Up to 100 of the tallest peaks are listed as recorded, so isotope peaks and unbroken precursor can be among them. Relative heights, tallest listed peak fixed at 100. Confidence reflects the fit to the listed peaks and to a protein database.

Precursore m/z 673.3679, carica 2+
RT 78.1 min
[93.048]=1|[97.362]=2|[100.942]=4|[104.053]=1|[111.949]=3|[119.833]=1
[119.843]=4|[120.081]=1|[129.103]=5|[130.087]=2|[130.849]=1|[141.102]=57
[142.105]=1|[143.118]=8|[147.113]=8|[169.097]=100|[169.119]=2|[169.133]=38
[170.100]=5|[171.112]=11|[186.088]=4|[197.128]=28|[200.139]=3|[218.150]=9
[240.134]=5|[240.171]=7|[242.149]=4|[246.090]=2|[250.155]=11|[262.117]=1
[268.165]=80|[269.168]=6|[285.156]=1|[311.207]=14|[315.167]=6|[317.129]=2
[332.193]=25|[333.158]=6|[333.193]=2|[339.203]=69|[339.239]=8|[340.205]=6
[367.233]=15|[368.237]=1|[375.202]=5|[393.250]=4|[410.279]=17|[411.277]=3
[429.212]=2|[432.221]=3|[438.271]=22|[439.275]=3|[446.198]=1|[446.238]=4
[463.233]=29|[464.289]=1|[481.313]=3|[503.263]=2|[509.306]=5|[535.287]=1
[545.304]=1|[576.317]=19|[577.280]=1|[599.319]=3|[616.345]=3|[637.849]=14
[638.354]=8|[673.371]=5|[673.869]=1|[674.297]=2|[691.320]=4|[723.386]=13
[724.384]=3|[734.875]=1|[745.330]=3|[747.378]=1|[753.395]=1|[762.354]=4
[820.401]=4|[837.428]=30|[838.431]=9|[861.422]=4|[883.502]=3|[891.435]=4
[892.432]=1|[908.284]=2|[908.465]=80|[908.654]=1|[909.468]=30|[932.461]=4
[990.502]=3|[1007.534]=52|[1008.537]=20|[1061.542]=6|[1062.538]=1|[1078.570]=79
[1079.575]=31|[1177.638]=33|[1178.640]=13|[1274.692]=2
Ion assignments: y1 +K at 147.113, y2 +A at 218.150, y3 +N at 332.193, y4 +M at 463.233, y5 +L at 576.317, y6 +F at 723.386, y7 +N at 837.428, y8 +A at 908.465, y9 +V at 1007.534, y10 +A at 1078.570, y11 +V at 1177.638, y12 +P at 1274.692, y12 2+ at 637.849, b2 +AP at 169.097, b3 +V at 268.165, b4 +A at 339.203, b5 +V at 438.271, b6 +A at 509.306, b9 +NFL at 883.502, y1-H2O at 129.103, y1-NH3 at 130.087, y2-H2O at 200.139, y3-NH3 at 315.167, y7-NH3 at 820.401, y8-NH3 at 891.435, y9-NH3 at 990.502, y10-NH3 at 1061.542, b3-H2O at 250.155, b8-NH3 at 753.395, a2 at 141.102, a3 at 240.171, a4 at 311.207, a5 at 410.279, a6 at 481.313, precursor 2+ at 673.371, internal VA-CO at 143.118, internal PV-CO at 169.133, internal VA at 171.112, internal AN at 186.088, internal PV at 197.128, internal AVA at 242.149, internal MN at 246.090, internal NF at 262.117, internal VAN at 285.156, internal MNA at 317.129, internal ANF at 333.158, internal PVAV at 367.233, internal NFL at 375.202, internal VANF at 432.221, internal ANFL at 446.238, M immonium at 104.053, F immonium at 120.081, a2 isotope at 142.105, b2 isotope at 170.100, b3 isotope at 269.168, y3 isotope at 333.193, b4 isotope at 340.205, internal PVAV isotope at 368.237, b5 isotope at 439.275, y12 2+ isotope at 638.354, precursor 2+ isotope at 673.869, y6 isotope at 724.384, y7 isotope at 838.431, y8-NH3 isotope at 892.432, y8 isotope at 909.468, y9 isotope at 1008.537, y10-NH3 isotope at 1062.538, y10 isotope at 1079.575, y11 isotope at 1178.640
Best match: APVAVANFLMNAK, 0.99
Modified residues: none | Molecular formula: C61H100N16O16S | Calculated mass: 1344.7224 Da | Explained intensity: 93% | Cleavages seen: 12 of 12 | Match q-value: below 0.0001 | Protein match: Ribonuclease E (rne, A1B6A5) | Protein positions: 563-575 | Precursor neutral mass: 1344.721 Da

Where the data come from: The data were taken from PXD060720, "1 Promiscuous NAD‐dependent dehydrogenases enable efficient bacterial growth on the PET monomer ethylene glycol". The sample originates from Paracoccus denitrificans SD1. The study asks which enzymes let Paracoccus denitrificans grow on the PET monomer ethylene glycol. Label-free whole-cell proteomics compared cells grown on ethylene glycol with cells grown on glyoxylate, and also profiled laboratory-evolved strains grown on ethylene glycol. Sample details: material: cells. The protease here was trypsin. Fragmentation by HCD; spectra measured on Orbitrap Exploris 480.